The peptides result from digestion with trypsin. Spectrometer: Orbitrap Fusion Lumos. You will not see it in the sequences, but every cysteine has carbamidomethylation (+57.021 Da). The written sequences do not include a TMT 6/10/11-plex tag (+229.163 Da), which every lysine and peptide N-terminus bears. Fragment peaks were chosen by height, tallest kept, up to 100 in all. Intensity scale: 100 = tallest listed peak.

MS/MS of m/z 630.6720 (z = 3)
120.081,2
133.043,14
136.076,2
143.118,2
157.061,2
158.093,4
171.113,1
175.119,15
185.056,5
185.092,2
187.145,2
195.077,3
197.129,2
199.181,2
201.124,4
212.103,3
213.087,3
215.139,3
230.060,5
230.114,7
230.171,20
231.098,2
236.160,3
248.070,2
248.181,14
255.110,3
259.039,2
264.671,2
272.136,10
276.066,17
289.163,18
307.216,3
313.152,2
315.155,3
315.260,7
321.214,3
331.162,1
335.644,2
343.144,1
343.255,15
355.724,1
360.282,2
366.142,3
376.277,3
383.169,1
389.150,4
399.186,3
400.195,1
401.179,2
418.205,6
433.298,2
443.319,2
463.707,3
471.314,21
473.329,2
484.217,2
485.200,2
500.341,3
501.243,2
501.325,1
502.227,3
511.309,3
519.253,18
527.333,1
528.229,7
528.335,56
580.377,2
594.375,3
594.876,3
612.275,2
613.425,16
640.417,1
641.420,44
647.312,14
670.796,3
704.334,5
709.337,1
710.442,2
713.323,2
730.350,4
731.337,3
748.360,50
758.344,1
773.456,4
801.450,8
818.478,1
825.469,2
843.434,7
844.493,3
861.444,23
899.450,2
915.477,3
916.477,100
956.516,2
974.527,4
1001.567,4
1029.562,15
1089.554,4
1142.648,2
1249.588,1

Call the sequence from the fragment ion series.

Precursor at m/z 630.6720 and 3+, hence neutral mass 1888.994 Da.

y series, C-terminal end first, starting from the mass of water plus a proton (19.018):
y1 175.119: +156.101 = R
y2 289.163: +114.044 = N
y3 418.205: +129.042 = E
y4 519.253: +101.048 = T
y5 647.312: +128.059 = Q
y6 748.360: +101.048 = T
y7 861.444: +113.084 = L/I
y8 974.527: +113.083 = L/I
y9 1089.554: +115.027 = D
y10 1249.588: +160.034 = C(+57.02)
Interval from the last y ion to the full peptide (MH+): 640.41 = a stretch that the mass alone does not identify

b-ion ladder, read starting at the N-terminus, from a single proton (1.007):
b1 343.255: +342.248 = L/I with the terminal +229.16
b2 471.314: +128.059 = Q
b3 528.335: +57.021 = G
b4 641.420: +113.085 = L/I
b5 801.450: +160.030 = C(+57.02)
b6 916.477: +115.027 = D
b7 1029.562: +113.085 = L/I
b8 1142.648: +113.086 = L/I

matched_peptide = LQGLCDLLTQTENR; calculated_mass = 1888.988 Da. Telling L from I takes more than these masses.

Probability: 99%
Peaks accounted for: imm C(cam) (133.043), int. GL-28 (143.118), y1-17 (158.093), int. GL (171.113), y1 (175.119), int. LT-28 (187.145), int. LT-18 (197.129), int. TQ-18 (212.103), int. TE-18 (213.087), int. LT (215.139), int. TQ (230.114), intact tag (230.171), int. TE (231.098), int. CD-28 (248.070), y2-17 (272.136), int. CD (276.066), y2 (289.163), int. TQT-18 (313.152), y5-18^2 (315.155), a1 (315.260), int. TQT (331.162), b1 (343.255), int. LCD (389.150), y3-18 (400.195), y3-17 (401.179), y3 (418.205), a2 (443.319), b2 (471.314), a3 (500.341), y4-18 (501.243), y4-17 (502.227), b3-17 (511.309), y4 (519.253), b3 (528.335), a4 (613.425), b4 (641.420), y5 (647.312), y6-18 (730.350), y6-17 (731.337), y6 (748.360), a5 (773.456), b5 (801.450), y7-18 (843.434), y7 (861.444), b6-17 (899.450), b6 (916.477), y8-18 (956.516), y8 (974.527), a7 (1001.567), b7 (1029.562), y9 (1089.554), b8 (1142.648), y10 (1249.588)